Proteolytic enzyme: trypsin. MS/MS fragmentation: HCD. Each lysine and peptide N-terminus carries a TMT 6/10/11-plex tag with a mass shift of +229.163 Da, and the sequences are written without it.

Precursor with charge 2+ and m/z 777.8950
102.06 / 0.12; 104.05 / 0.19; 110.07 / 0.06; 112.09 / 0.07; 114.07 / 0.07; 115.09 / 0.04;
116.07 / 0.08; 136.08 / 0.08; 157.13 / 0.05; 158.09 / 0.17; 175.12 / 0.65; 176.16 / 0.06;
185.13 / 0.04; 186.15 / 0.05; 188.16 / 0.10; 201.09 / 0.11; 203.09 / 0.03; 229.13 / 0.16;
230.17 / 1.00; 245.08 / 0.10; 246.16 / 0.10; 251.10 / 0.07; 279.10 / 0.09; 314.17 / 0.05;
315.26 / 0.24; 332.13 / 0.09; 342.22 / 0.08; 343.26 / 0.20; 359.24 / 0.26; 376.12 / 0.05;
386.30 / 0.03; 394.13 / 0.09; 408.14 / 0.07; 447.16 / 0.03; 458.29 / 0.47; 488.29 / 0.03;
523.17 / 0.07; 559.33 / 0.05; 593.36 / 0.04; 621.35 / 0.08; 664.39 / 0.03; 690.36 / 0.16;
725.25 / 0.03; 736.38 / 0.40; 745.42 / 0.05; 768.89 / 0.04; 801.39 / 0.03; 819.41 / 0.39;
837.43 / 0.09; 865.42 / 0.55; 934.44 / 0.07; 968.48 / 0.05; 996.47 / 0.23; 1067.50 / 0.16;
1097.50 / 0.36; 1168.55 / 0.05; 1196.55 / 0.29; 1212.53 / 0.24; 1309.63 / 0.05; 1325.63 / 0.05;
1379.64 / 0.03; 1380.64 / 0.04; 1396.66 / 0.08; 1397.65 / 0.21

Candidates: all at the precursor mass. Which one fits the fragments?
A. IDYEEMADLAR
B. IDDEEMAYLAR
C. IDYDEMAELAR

Answer: C
Number of matched b and y ions: 12 for A, 10 for B and 19 for C.

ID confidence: firm
Peak identities: 175.12 y1 | 246.16 y2 | 359.24 y3 | 488.29 y4 | 559.33 y5 | 690.36 y6 | 819.41 y7 | 934.44 y8 | 1097.50 y9 | 1212.53 y10 | 343.26 b1 | 458.29 b2 | 621.35 b3 | 736.38 b4 | 865.42 b5 | 996.47 b6 | 1067.50 b7 | 1196.55 b8 | 1309.63 b9 | 158.09 y1-NH3 | 229.13 y2-NH3 | 342.22 y3-NH3 | 801.39 y7-H2O | 315.26 a1 | 593.36 a3 | 837.43 a5 | 1168.55 a8 | 768.89 precursor-H2O²⁺ | 157.13 internal-LA-CO | 185.13 internal-LA | 201.09 internal-AE | 203.09 internal-MA | 245.08 internal-DE | 251.10 internal-DY-CO | 279.10 internal-DY | 314.17 internal-AEL | 332.13 internal-EMA | 376.12 internal-DEM | 394.13 internal-DYD | 408.14 internal-YDE | 447.16 internal-DEMA | 523.17 internal-DYDE | 102.06 E immonium | 104.05 M immonium | 112.09 R-NH3 immonium | 136.08 Y immonium | 230.17 intact tag